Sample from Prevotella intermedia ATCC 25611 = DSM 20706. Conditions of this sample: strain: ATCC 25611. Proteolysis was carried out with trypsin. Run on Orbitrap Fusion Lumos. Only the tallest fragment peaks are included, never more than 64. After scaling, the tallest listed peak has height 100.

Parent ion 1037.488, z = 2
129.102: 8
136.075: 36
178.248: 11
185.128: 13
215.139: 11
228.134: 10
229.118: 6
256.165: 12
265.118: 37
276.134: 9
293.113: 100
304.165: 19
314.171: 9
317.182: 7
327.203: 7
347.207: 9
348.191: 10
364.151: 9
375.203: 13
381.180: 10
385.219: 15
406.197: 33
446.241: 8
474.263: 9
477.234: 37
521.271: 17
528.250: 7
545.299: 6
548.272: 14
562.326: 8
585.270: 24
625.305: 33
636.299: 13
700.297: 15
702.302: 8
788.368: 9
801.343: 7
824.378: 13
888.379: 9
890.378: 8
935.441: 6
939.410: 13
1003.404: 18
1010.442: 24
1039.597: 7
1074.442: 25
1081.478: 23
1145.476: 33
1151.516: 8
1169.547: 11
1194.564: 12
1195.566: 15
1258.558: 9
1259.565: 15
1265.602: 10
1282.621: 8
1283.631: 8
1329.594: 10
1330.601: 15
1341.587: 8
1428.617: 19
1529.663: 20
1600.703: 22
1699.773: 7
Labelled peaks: 528.25 is y4 | 625.31 is y5 | 788.37 is y6 | 935.44 is y7 | 1151.52 is y9 | 1341.59 is y10 | 1428.62 is y11 | 1529.66 is y12 | 1600.70 is y13 | 1699.77 is y14 | 304.17 is b3 | 375.20 is b4 | 347.21 is a4 | 228.13 is internal-GAV | 276.13 is internal-FGA | 364.15 is internal-DTF | 136.08 is Y immonium
Top hit: VFGAVATSW[Trp->Kynurenin]DTFYPHSER (90%)
Chemical formula: C95H132N24O29 | Intensity explained: 25% | Bond coverage: 11 of 17